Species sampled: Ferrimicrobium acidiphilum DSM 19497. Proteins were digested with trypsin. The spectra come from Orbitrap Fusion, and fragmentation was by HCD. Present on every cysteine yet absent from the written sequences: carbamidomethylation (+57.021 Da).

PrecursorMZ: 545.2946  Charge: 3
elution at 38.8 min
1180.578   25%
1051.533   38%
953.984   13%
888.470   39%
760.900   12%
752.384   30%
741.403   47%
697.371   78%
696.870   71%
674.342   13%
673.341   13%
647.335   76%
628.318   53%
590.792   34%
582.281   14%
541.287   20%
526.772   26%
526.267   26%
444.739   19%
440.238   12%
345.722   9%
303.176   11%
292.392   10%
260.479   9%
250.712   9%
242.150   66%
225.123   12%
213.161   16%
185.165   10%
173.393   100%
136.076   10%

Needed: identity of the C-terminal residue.
Arginine, symbol R.

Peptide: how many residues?
Its length is 14 residues.

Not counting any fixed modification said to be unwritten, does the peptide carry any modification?
No reportable modification.

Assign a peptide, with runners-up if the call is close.
LQVLEYFLSTHGAR (very high)

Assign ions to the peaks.
697.37 is y12(2+)+i, 647.34 is y11(2+), 696.87 is y12(2+), 242.15 is b2, 628.32 is y6, 741.40 is y7, 888.47 is y8, 1051.53 is y9, 590.79 is y10(2+), 752.38 is y13-NH3(2+), 526.77 is y9(2+)+i, 526.27 is y9(2+), 1180.58 is y10, 541.29 is y5, 444.74 is y8(2+), 213.16 is int. VL, 582.28 is y10-NH3(2+), 760.90 is y13(2+), 440.24 is y4, 225.12 is b2-NH3, 303.18 is y3, 185.17 is int. VL-CO, 136.08 is immonium Y

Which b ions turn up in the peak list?
b2.

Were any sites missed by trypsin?
No missed sites.

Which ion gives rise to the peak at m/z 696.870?
m/z 696.870 represents y12(2+), namely the last 12 residues (VLEYFLSTHGAR), charge 2+.